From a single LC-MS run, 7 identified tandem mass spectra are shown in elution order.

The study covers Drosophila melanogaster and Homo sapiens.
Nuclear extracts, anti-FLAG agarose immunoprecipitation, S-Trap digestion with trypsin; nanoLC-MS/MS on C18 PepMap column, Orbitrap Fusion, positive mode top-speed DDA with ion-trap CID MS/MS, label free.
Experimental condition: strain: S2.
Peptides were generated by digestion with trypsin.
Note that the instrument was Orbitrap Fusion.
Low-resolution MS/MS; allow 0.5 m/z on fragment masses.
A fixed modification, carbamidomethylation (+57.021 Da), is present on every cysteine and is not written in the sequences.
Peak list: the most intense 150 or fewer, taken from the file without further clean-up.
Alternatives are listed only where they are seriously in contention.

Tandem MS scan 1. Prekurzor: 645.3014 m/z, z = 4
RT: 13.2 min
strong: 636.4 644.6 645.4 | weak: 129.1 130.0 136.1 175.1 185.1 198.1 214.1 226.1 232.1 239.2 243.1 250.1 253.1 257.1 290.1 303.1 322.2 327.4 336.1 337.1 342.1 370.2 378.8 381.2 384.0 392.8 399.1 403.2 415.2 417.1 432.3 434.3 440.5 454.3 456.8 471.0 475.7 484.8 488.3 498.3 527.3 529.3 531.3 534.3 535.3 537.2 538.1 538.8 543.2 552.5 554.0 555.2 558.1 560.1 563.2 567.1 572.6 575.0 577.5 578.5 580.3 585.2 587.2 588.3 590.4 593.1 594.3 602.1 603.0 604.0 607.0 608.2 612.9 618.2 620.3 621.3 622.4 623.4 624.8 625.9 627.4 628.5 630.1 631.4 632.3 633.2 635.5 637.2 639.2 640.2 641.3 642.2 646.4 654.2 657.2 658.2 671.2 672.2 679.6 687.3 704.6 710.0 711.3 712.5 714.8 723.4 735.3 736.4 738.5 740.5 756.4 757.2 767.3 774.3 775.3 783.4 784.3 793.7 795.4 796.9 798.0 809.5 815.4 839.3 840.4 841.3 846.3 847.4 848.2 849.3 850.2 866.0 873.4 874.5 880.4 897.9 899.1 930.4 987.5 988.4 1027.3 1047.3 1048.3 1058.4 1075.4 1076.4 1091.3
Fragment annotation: 175.1 (y1 +R) | 290.1 (y2 +D) | 403.2 (y3 +I) | 534.3 (y4 +M) | 621.3 (y5 +S) | 735.3 (y6 +N) | 1075.4 (y9 +PQD) | 723.4 (y12(2+) +NQK) | 796.9 (y13(2+) +M[+15.9949]) | 847.4 (y14(2+) +T) | 897.9 (y15(2+) +T) | 415.2 (b3 +NYH) | 543.2 (b4 +Q) | 671.2 (b5 +Q) | 784.3 (b6 +L) | 250.1 (a2) | 136.1 (Y immonium) | 622.4 (y5 isotope) | 672.2 (b5 isotope) | 1076.4 (y9 isotope)
Potential peptides:
1) NYHQQLTTM[+15.9949]NQKPQDNSMIDR (confidence 0.99)

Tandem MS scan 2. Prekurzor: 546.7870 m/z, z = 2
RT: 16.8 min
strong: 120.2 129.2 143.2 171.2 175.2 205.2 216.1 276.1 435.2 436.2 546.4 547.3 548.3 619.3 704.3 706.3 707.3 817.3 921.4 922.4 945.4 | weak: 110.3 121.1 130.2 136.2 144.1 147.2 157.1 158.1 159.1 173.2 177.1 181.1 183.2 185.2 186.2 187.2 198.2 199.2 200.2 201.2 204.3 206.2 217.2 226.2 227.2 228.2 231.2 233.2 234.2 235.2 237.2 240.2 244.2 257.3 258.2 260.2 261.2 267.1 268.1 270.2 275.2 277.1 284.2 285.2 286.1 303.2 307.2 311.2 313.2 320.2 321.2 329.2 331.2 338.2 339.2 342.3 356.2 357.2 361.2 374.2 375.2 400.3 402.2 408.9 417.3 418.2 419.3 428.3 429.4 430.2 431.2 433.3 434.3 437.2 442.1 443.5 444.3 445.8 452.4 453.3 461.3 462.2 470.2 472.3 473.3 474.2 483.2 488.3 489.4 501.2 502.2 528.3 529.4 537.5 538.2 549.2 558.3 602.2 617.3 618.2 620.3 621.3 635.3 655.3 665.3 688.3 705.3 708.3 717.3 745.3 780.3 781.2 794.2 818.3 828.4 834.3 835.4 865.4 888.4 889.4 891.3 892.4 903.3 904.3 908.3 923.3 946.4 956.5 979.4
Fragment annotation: 147.2 (y1 +K) | 204.3 (y2 +G) | 275.2 (y3 +A) | 374.2 (y4 +V) | 488.3 (y5 +N) | 617.3 (y6 +E) | 704.3 (y7 +S) | 817.3 (y8 +L) | 888.4 (y9 +A) | 945.4 (y10 +G) | 205.2 (b2 +FG) | 276.1 (b3 +A) | 177.1 (a2) | 361.2 (a4) | 258.2 (b3-18 or y3-17) | 618.2 (y6 isotope) | 705.3 (y7 isotope)
Potential peptides:
1) FGALSENVAGK (confidence 0.99)

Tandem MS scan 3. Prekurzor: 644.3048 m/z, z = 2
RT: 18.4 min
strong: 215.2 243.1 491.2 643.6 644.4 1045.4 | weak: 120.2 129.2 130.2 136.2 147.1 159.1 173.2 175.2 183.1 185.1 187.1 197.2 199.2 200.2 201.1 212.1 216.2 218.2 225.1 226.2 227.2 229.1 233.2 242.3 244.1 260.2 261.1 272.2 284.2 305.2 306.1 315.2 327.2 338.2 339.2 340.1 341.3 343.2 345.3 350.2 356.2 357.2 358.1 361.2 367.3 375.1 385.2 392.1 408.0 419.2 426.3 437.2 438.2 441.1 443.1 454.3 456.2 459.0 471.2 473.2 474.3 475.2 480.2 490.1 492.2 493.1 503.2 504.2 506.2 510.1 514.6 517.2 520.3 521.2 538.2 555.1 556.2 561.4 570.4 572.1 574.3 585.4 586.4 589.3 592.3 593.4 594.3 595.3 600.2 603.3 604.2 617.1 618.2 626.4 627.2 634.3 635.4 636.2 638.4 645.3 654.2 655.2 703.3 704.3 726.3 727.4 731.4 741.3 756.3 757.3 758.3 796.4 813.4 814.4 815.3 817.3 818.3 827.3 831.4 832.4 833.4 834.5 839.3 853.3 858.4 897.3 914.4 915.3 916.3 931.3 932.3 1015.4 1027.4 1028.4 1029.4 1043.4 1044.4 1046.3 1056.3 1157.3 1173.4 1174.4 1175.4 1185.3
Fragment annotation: 147.1 (y1 +K) | 218.2 (y2 +A) | 305.2 (y3 +S) | 491.2 (y4 +W) | 654.2 (y5 +Y) | 817.3 (y6 +Y) | 931.3 (y7 +N) | 1045.4 (y8 +N) | 1174.4 (y9 +E) | 243.1 (b2 +LE) | 357.2 (b3 +N) | 471.2 (b4 +N) | 634.3 (b5 +Y) | 129.2 (y1-18) | 201.1 (y2-17) | 473.2 (y4-18) | 914.4 (y7-17) | 1027.4 (y8-18) | 1028.4 (y8-17) | 225.1 (b2-18) | 340.1 (b3-17) | 454.3 (b4-17) | 215.2 (a2) | 136.2 (Y immonium) | 159.1 (W immonium) | 492.2 (y4 isotope) | 655.2 (y5 isotope) | 818.3 (y6 isotope) | 932.3 (y7 isotope) | 1029.4 (y8-17 isotope) | 1046.3 (y8 isotope) | 1175.4 (y9 isotope)
Potential peptides:
1) LENNYYWSAK (confidence 0.99)

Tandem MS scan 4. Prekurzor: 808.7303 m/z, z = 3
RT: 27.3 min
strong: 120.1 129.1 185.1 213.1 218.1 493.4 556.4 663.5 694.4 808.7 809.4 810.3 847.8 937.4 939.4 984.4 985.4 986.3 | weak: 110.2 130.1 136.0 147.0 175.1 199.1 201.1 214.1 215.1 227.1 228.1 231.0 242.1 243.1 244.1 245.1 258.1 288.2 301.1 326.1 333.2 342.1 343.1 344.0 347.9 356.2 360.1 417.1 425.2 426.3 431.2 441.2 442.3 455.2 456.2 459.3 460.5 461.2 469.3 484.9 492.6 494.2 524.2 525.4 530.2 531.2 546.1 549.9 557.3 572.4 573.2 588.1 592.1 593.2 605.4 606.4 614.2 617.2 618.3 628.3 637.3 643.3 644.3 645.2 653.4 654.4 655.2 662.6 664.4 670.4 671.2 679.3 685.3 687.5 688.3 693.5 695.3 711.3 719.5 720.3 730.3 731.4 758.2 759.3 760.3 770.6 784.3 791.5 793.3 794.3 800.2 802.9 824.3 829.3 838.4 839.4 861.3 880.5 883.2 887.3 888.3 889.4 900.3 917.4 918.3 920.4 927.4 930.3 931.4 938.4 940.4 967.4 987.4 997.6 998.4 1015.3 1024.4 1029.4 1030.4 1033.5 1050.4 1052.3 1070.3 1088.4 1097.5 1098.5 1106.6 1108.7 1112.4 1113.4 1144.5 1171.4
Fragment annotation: 175.1 (y1 +R) | 288.2 (y2 +I) | 425.2 (y3 +H) | 524.2 (y4 +V) | 637.3 (y5 +L) | 694.4 (y6 +G) | 937.4 (y8 +QD) | 1050.4 (y9 +I) | 847.8 (y15(2+)) | 997.6 (y18(2+) +DAI) | 1106.6 (y20(2+) +FA) | 360.1 (b3 +DPF) | 431.2 (b4 +A) | 546.1 (b5 +D) | 617.2 (b6 +A) | 730.3 (b7 +I) | 1029.4 (b10 +KGN) | 1144.5 (b11 +D) | 920.4 (y8-17) | 342.1 (b3-18) | 185.1 (a2) | 213.1 (b2 or y3(2+)) | 1033.5 (y9-17 or y19(2+)) | 120.1 (F immonium) | 426.3 (y3 isotope) | 695.3 (y6 isotope) | 938.4 (y8 isotope)
Potential peptides:
1) DPFADAIKGNDDDIQDGLVHIR (confidence 0.99)

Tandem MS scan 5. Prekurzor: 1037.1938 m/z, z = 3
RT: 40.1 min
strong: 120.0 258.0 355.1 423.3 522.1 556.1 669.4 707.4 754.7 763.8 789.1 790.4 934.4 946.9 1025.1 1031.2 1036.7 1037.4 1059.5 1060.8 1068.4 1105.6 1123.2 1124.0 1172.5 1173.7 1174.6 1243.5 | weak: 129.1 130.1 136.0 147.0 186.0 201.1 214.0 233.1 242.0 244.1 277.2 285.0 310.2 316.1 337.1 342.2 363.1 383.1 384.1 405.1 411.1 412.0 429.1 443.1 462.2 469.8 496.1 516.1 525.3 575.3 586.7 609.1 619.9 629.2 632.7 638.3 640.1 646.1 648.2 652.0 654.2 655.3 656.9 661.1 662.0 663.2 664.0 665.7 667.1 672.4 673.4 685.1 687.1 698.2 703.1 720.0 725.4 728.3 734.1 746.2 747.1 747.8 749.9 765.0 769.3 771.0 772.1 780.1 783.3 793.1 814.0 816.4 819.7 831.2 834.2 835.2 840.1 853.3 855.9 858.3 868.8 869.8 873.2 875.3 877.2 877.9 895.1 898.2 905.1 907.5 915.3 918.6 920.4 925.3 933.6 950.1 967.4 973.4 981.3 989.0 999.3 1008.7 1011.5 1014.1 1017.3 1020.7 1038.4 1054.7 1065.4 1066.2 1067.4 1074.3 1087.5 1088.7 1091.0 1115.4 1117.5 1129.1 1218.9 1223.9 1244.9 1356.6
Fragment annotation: 147.0 (y1 +K) | 310.2 (y2 +Y) | 423.3 (y3 +L) | 522.1 (y4 +V) | 669.4 (y5 +F) | 816.4 (y6 +F) | 1059.5 (y8 +NE) | 1172.5 (y9 +L) | 1243.5 (y10 +A) | 1356.6 (y11 +L) | 201.1 (b2 +IS) | 429.1 (b4 +NN) | 763.8 (b14(2+)) | 411.1 (b4-18) | 754.7 (b14-18(2+)) | 1031.2 (precursor-18(3+)) | 120.0 (F immonium) | 136.0 (Y immonium)
Potential peptides:
1) ISNNLEMVHDTANSVQLALNEFFVLYK (confidence 0.99)

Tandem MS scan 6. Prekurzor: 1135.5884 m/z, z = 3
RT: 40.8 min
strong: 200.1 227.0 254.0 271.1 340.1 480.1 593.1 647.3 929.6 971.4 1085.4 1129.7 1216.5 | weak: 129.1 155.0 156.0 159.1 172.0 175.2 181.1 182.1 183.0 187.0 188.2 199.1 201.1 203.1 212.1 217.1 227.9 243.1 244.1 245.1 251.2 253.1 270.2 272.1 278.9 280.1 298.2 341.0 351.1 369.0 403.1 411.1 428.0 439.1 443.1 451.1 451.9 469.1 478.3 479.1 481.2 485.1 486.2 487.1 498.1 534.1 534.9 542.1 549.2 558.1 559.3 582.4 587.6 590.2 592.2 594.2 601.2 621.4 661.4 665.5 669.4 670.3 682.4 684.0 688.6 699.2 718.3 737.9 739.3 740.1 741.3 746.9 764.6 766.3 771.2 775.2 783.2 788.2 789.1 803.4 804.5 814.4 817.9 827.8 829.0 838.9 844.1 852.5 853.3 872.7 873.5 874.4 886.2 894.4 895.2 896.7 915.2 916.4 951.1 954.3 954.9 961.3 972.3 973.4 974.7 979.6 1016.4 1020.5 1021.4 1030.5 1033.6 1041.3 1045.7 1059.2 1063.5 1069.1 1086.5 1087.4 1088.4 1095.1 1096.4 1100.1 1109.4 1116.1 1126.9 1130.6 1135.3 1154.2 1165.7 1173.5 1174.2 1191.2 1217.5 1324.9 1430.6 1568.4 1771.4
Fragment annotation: 403.1 (y3 +NNR) | 534.1 (y4 +M) | 647.3 (y5 +L) | 874.4 (y7 +NI) | 971.4 (y8 +P) | 486.2 (y8(2+)) | 1085.4 (y9 +N) | 1216.5 (y10 +M) | 1430.6 (y12 +TI) | 886.2 (y15(2+) +QLV) | 954.9 (y16(2+) +H) | 1173.5 (y20(2+)) | 1324.9 (y23(2+) +SSQ) | 200.1 (b2 +QA) | 271.1 (b3 +A) | 817.9 (b15(2+)) | 1095.1 (b20(2+)) | 253.1 (b3-18) | 254.0 (b3-17) | 351.1 (b4-17) | 479.1 (b5-18) | 480.1 (b5-17) | 592.2 (b6-18) | 739.3 (b7-18) | 929.6 (b17-18(2+)) | 172.0 (a2) | 243.1 (a3) | 340.1 (a4) | 1129.7 (precursor-18(3+)) | 481.2 (b5-17 isotope) | 972.3 (y8 isotope) | 1086.5 (y9 isotope)
Potential peptides:
1) QAAPELFSSQPDLLHQLVTIMNPNILMNNR (confidence 0.98)

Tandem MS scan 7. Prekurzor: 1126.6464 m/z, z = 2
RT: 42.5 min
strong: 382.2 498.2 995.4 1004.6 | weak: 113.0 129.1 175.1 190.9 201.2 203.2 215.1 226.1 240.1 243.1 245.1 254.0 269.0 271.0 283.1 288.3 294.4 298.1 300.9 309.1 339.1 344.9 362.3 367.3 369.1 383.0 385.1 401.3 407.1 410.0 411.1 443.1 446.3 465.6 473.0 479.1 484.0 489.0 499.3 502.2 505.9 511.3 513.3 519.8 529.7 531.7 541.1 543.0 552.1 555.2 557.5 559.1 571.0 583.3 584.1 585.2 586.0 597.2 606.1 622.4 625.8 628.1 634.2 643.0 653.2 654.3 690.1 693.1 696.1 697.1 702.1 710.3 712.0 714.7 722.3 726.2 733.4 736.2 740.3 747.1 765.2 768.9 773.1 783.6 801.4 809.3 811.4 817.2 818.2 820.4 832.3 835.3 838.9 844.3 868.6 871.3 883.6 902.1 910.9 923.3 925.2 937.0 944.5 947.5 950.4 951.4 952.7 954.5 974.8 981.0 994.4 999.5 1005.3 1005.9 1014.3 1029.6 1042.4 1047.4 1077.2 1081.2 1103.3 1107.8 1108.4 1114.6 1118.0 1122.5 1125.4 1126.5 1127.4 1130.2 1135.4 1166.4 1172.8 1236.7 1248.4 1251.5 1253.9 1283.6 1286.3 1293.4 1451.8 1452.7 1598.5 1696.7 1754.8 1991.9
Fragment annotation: 175.1 (y1 +R) | 288.3 (y2 +L) | 401.3 (y3 +L) | 597.2 (y5 +VP) | 710.3 (y6 +L) | 809.3 (y7 +V) | 994.4 (y9 +AN) | 1107.8 (y10 +I) | 1236.7 (y11 +E) | 1451.8 (y14 +GTG) | 1004.6 (y20(2+)) | 245.1 (b2 +ML) | 555.2 (b6) | 654.3 (b7 +V) | 801.4 (b8 +F) | 271.0 (y2-17) | 498.2 (y4 or b5) | 1452.7 (y14 isotope)
Potential peptides:
1) MLPGVGVFGTGEIANVLVPLLR (confidence 0.99)